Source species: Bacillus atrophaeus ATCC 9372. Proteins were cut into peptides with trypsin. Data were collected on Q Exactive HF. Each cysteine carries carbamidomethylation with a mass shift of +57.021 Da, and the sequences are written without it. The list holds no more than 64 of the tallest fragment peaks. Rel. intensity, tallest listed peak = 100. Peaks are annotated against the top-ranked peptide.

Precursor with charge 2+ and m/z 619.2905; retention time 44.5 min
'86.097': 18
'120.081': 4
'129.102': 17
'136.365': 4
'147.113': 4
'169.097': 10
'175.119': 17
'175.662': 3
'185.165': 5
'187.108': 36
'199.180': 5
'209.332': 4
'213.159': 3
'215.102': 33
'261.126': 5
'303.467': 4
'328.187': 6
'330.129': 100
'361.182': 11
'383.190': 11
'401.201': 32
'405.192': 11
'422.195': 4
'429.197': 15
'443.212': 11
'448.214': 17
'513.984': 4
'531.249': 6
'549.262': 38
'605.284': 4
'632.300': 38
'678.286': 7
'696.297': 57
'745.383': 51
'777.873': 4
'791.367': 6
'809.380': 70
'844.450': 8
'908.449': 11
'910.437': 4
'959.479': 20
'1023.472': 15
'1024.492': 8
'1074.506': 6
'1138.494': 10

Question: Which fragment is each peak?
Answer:
175.119,y1
361.182,y3
448.214,y4
549.262,y5
696.297,y6
809.380,y7
405.192,y7^2
908.449,y8
1023.472,y9
1138.494,y10
215.102,b2
330.129,b3
429.197,b4
531.249,y5-H2O
632.300,y6-CH4SO
678.286,y6-H2O
745.383,y7-CH4SO
791.367,y7-H2O
844.450,y8-CH4SO
959.479,y9-CH4SO
1074.506,y10-CH4SO
187.108,a2
401.201,a4
185.165,int(VI-CO)
213.159,int(VI)
261.126,int(IM(+15.99))
328.187,int(DVI)
443.212,int(DDVI)
86.097,L/I immonium

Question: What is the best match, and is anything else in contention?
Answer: {"VDDVIM(+15.99)TSGER": "high, 99%"}

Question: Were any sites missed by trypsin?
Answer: Count: 0.

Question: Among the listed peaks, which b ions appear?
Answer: b2, b3 and b4.

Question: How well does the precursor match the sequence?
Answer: Compared with the calculated m/z (619.2901), the error amounts to +0.7 ppm.